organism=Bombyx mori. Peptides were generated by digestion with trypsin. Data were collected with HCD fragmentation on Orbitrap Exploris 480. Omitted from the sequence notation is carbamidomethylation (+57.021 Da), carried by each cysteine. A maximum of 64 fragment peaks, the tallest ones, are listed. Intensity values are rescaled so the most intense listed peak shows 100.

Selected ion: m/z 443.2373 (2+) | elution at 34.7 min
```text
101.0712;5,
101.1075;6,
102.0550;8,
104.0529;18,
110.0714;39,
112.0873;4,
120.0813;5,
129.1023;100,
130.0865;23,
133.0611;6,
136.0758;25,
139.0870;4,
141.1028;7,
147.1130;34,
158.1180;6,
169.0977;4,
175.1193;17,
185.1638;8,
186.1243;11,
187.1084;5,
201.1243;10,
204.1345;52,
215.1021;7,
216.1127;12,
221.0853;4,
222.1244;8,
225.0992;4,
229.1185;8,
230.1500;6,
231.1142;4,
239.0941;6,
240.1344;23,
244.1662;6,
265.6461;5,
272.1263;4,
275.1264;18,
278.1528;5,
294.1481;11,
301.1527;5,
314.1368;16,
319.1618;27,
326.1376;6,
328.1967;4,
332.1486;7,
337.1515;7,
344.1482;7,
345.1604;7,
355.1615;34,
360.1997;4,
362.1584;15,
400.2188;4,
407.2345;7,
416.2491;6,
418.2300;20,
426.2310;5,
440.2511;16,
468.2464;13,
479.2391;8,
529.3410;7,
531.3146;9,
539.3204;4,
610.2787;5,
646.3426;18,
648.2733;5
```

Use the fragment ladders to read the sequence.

With a charge of 2+, the precursor at m/z 443.2373 amounts to 884.460 Da as a neutral molecule.

The y-ion series, read from the C-terminus, with a start of 19.018 (water plus a proton):
y1 147.1130: +128.0952 = K
y2 204.1345: +57.0215 = G
y3 319.1618: +115.0273 = D
y4 418.2300: +99.0682 = V
y5 531.3146: +113.0846 = L/I
y6 646.3426: +115.0280 = D
The whole peptide (MH+) lies 239.12 above the last y ion, matching a gap that this step does not resolve

The b ions, taken from the N-terminus, build up from a proton (1.007):
b? 240.1344: +239.1271 = a gap that this step does not resolve
b? 355.1615: +115.0271 = D
b? 468.2464: +113.0849 = L/I

What the steps support is {239.1271}DLVDGK; they leave the rest open. Mass does not tell L from I, so L stands for either.

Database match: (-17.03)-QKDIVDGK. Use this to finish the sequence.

- (-17.03)-QK: calculated 239.127, observed 239.1271
Whole peptide: calculated 884.460 Da, measured 884.460.

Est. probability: 99%
Interpreted peaks:
- y1-H2O+, 129.10
- y2+, 204.13
- y1+, 147.11
- b3+, 355.16
- y3+, 319.16
- b2+, 240.13
- y1-NH3+, 130.09
- y4+, 418.23
- y6+, 646.34
- a4+, 440.25
- b4+, 468.25
- y2-H2O+, 186.12
- y5+, 531.31
- b2-H2O+, 222.12
- b3-H2O+, 337.15
- immonium K, 101.11
- y2-NH3+, 187.11
- y3-H2O+, 301.15
- immonium Q, 101.07
- y4-H2O+, 400.22
- internal VDG, 272.13